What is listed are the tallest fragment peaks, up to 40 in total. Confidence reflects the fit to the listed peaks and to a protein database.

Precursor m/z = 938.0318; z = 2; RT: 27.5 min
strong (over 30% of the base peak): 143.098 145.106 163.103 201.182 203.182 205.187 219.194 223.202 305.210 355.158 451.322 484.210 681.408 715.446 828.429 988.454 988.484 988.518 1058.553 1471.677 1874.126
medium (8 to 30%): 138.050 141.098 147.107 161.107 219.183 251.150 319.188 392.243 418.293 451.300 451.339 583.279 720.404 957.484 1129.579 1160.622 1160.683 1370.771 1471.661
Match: (+304.21)-SLGADLAIDYTK(+304.21)
Match probability: 0.90
Also possible: nothing close
Calculated mass: 1874.0611 Da
Mass error: -6.4 ppm
Intensity explained: 10%
Cleavages seen: 3 of 11
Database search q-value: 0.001
Precursor neutral mass: 1874.049 Da
Stretches of unproven order: G3-T11
Explained peaks: 451.322 = y1, 305.210 = cleaved tag, 1370.771 = y10, 392.243 = b1

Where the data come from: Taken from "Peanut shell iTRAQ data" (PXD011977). The sample is from Arachis hypogaea. Peptides were generated by digestion with trypsin. Data acquired on TripleTOF 5600.